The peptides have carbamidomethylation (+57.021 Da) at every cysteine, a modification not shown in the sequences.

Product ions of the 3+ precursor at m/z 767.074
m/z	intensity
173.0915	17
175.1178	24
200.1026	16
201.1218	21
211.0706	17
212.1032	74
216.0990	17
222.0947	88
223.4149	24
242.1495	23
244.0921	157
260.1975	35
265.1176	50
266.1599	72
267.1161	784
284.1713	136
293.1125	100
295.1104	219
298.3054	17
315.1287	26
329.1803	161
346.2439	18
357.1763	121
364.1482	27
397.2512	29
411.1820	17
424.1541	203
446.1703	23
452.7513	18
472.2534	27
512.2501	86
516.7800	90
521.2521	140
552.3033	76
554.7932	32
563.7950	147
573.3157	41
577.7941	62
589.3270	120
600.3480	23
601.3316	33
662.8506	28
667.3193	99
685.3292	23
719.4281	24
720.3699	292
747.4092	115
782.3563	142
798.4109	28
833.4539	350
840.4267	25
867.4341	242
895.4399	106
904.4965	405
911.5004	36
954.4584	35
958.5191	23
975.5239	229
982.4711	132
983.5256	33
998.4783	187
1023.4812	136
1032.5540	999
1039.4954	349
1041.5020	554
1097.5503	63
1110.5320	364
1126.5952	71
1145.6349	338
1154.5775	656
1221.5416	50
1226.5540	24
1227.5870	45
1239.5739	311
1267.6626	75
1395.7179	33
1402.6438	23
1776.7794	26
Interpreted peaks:
* 346.2439 = y3 +AKK
* 589.3270 = y5 +NE
* 720.3699 = y6 +M
* 833.4539 = y7 +I
* 904.4965 = y8 +A
* 452.7513 = y8++
* 975.5239 = y9 +A
* 1032.5540 = y10 +G
* 516.7800 = y10++
* 1145.6349 = y11 +L
* 573.3157 = y11++
* 244.0921 = b3 +AGD
* 357.1763 = b4 +I
* 840.4267 = b8
* 954.4584 = b9 +N
* 1041.5020 = b10 +S
* 521.2521 = b10++
* 1154.5775 = b11 +L
* 577.7941 = b11++
* 1267.6626 = b12 +L
* 662.8506 = b13++ +G
* 1395.7179 = b14 +A
* 1023.4812 = b10-H2O
* 512.2501 = b10-H2O++
* 216.0990 = a3
* 329.1803 = a4
* 200.1026 = internal GAA
* 201.1218 = internal SL
* 242.1495 = internal LGA
* 315.1287 = internal NEA
* 446.1703 = internal MNEA
* 685.3292 = internal PRETNS
Putative peptide: AGDIPRETNSLLGAAIMNEAKK
Est. probability: 99%
Theoretical neutral mass: 2298.2002 Da
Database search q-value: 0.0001
Protein's organism: Nitrososphaera viennensis
Neutral mass: 2298.200 Da

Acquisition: This sample is of Nitrososphaera viennensis EN76 origin. Enzyme used for proteolysis: trypsin. Acquisition instrument: Q Exactive Plus. Fragment m/z values are singly charged equivalents where a charge could be assigned, and as recorded otherwise.